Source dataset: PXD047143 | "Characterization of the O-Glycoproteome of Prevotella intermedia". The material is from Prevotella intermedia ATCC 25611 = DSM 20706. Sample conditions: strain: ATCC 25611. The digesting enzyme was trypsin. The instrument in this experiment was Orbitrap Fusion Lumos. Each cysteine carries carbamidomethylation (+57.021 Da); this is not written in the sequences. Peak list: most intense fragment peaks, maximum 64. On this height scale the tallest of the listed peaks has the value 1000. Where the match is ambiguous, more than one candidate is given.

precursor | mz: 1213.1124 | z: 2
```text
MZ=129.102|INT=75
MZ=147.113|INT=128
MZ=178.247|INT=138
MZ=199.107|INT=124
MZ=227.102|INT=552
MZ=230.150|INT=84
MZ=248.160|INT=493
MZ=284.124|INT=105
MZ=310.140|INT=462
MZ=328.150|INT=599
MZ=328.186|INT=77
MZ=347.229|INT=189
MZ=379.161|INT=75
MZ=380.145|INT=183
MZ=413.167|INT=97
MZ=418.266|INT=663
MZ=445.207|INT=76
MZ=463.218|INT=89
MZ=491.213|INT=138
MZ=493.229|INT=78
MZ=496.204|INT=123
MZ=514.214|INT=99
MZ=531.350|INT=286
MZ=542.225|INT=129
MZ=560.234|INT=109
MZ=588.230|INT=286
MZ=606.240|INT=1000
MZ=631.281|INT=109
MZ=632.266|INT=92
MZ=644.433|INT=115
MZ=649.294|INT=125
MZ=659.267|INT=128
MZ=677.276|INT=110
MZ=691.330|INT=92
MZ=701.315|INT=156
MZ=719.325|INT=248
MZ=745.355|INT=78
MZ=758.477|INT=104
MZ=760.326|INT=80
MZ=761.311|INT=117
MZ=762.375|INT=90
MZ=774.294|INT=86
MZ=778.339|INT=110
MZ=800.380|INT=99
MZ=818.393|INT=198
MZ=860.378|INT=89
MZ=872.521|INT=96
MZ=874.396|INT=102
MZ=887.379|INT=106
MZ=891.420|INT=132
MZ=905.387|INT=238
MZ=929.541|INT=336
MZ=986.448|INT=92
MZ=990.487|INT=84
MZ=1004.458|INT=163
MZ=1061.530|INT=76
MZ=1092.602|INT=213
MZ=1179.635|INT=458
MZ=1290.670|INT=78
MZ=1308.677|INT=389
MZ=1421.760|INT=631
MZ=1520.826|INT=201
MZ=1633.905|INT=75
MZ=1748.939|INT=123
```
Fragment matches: 147.113 y1 +K | 248.160 y2 +T | 347.229 y3 +V | 418.266 y4 +A | 531.350 y5 +I | 644.433 y6 +L | 758.477 y7 +N | 872.521 y8 +N | 929.541 y9 +G | 1092.602 y10 +Y | 1179.635 y11 +S | 1308.677 y12 +E | 1421.760 y13 +L | 1520.826 y14 +V | 1633.905 y15 +L | 1748.939 y16 +D | 284.124 b3 +DAP | 413.167 b4 +E | 514.214 b5 +T | 677.276 b6 +Y | 905.387 b8 +DL | 1004.458 b9 +V | 129.102 y1-H2O | 230.150 y2-H2O | 1290.670 y12-H2O | 496.204 b5-H2O | 659.267 b6-H2O | 774.294 b7-H2O | 887.379 b8-H2O | 986.448 b9-H2O | 199.107 int PE-CO | 227.102 int PE | 310.140 int PET-H2O | 328.150 int PET | 328.186 int DLV | 380.145 int TYD | 491.213 int PETY | 493.229 int TYDL | 606.240 int PETYD | 719.325 int PETYDL
Match: DAPETYDLVLESYGNNLIAVTK [0.99]
Mods: none; Formula: C108H169N25O38; Theoretical neutral mass: 2424.2060 Da; Error: +1.7 ppm; Explained intensity: 78%; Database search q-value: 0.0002; Termini: one end was not made by the enzyme